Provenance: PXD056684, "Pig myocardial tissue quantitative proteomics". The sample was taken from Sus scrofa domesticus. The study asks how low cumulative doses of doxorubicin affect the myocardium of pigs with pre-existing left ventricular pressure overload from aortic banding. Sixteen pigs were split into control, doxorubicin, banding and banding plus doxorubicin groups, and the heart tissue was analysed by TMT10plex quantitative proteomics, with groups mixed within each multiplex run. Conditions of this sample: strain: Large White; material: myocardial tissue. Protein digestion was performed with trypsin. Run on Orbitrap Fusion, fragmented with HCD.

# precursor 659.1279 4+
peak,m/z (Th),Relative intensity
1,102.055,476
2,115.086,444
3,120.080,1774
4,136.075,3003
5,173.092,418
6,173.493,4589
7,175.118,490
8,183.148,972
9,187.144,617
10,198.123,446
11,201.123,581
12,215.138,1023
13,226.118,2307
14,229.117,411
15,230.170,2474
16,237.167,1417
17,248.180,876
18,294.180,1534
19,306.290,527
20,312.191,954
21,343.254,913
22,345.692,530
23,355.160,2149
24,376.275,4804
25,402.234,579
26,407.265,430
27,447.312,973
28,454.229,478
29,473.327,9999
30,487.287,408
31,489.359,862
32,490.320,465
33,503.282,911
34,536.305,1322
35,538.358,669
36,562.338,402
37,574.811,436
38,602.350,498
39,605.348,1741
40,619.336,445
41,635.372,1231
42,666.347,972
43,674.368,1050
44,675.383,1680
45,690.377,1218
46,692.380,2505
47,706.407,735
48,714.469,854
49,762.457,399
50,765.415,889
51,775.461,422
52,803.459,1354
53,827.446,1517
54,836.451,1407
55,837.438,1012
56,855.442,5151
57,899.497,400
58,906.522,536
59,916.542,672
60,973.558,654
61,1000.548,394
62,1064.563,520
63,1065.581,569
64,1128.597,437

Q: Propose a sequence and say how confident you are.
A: (tmt)-LFDSYPITLIIPQEVSDPK(tmt) (prob. 99%)

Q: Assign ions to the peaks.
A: 376.275 -> y1+, 473.327 -> y2+, 237.167 -> y2++, 675.383 -> y4+, 1128.597 -> y8+, 343.254 -> b1+, 490.320 -> b2+, 605.348 -> b3+, 692.380 -> b4+, 855.442 -> b5+, 1065.581 -> b7+, 674.368 -> b4-H2O+, 837.438 -> b5-H2O+, 827.446 -> a5+, 187.144 -> int IT-CO, 198.123 -> int PQ-CO, 201.123 -> int EV-CO, 215.138 -> int IT, 226.118 -> int PQ, 229.117 -> int EV, 294.180 -> int PIT-H2O, 312.191 -> int PIT, 355.160 -> int PQE, 454.229 -> int PQEV, 538.358 -> int PITLI, 102.055 -> imm E, 120.080 -> imm F, 136.075 -> imm Y, 230.170 -> whole tag

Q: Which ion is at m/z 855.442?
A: m/z 855.442 is due to b5+, that is, the first 5 residues (LFDSY), charge 1+.